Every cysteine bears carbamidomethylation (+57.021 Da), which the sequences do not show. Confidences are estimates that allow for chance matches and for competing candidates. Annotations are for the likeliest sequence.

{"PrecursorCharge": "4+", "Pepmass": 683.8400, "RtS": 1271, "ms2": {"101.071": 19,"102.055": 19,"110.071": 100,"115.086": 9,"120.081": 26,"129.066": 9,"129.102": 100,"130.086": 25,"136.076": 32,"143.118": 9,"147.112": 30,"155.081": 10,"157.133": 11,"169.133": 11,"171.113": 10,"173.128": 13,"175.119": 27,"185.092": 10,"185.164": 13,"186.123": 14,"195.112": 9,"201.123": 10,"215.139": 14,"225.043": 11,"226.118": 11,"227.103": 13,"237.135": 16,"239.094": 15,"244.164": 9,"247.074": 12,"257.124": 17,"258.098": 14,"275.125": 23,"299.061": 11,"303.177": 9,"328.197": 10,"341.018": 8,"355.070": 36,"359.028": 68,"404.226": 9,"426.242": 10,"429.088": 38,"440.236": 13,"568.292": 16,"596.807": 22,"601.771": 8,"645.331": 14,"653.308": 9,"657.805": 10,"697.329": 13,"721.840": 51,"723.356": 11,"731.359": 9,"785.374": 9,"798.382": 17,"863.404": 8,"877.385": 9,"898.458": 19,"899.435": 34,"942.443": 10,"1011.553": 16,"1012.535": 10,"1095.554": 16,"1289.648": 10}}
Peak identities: 175.119 = y1+ | 303.177 = y3+ | 440.236 = y4+ | 568.292 = y5+ | 697.329 = y6+ | 798.382 = y7+ | 899.435 = y8+ | 1095.554 = y10+ | 596.807 = y11++ | 1289.648 = y12+ | 645.331 = y12++ | 275.125 = b2+ | 239.094 = b4++ | 657.805 = b13++ | 721.840 = b14++ | 101.071 = imm. Q | 102.055 = imm. E | 110.071 = imm. H
Match: HHSDGSVSLSGHLQPPPVTTEQHGAR picked at isotope +1
Reliability: 90%
Modifications: none; Molecular formula: C115H179N39O39; Calculated mass: 2730.3222 Da; Intensity explained: 36%; Backbone bonds with an ion: 13 of 25; Protein's organism: Homo sapiens; Observed mass: 2731.331 Da (M+1 peak)

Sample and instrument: Taxon: Homo sapiens. Experimental condition: strain: ZR-75-1; material: cultured breast cancer cells; health: breast carcinoma cell line; method: label-free LC-MS/MS, Q Exactive. The proteins were cleaved with trypsin. The fragments were produced by HCD.